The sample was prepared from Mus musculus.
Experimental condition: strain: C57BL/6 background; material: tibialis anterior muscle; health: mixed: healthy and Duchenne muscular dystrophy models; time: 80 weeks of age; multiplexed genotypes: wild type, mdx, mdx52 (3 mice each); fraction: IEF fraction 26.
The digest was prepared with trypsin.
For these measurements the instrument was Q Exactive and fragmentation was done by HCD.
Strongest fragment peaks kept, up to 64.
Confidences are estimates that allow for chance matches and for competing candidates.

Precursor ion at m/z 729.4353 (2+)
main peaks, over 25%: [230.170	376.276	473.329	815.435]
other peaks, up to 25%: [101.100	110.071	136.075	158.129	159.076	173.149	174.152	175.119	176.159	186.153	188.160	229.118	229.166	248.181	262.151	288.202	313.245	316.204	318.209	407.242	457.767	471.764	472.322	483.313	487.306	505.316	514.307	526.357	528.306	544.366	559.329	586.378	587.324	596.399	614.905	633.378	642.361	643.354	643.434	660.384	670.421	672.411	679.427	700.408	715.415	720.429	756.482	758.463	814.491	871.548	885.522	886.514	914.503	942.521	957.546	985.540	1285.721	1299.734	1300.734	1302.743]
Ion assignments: 376.276 y1; 473.329 y2; 544.366 y3; 643.434 y4; 758.463 y5; 871.548 y6; 587.324 b2; 700.408 b3; 815.435 b4; 914.503 b5; 985.540 b6; 526.357 y3-18; 559.329 a2; 672.411 a3; 886.514 a5; 957.546 a6; 720.429 parent-18^2; 229.118 internal LD; 230.170 cleaved tag
Proposed sequence: (+229.16)-EK(+100.02)LDVAPK(+229.16), very likely, 90%
Elemental formula: C60[13C]8H114N12[15N]2O20
Error: +1.2 ppm
Protein: Ryanodine receptor 1 (Ryr1, E9PZQ0)
Residues the ladder does not order: E1-K2